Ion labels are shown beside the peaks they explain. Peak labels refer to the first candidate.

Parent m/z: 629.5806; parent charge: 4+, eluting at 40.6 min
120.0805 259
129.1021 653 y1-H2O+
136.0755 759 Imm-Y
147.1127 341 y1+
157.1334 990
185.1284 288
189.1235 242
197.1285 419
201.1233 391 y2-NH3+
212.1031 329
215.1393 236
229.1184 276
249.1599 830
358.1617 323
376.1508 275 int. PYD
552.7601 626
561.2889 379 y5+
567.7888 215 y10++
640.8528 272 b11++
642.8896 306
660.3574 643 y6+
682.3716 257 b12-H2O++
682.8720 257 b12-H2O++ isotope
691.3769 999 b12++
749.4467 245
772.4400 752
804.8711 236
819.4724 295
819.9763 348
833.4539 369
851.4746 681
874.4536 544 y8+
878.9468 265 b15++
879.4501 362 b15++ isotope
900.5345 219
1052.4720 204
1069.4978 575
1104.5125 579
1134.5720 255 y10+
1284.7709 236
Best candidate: RQGDKDKPLELTPYDVVDDIAK
Confidence in the match: very likely, 90%
Other candidates: none in contention
Theoretical neutral mass: 2514.2966 Da | Error: -1.3 ppm | Backbone bonds with an ion: 7 of 21 | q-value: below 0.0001 | Order not shown by the fragments: R1-L11, P13-Y14, D18-A21

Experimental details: Sample from Prevotella intermedia ATCC 25611 = DSM 20706. The study characterises C-terminal glycosylation and signal cleavage of type IX secretion system cargo proteins in Prevotella intermedia, which carry short or long C-terminal signal domains. Membrane and outer membrane vesicle fractions were partially deglycosylated, separated by SDS-PAGE into gel segments and analysed by LC-MS/MS; culture fluid proteins below 10 kDa were analysed to locate cleavage sites. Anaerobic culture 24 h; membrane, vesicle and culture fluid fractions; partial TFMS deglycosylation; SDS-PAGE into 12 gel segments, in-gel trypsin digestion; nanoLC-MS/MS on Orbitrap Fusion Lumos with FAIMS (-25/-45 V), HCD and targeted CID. Proteolysis: trypsin. Acquisition instrument: Orbitrap Fusion Lumos.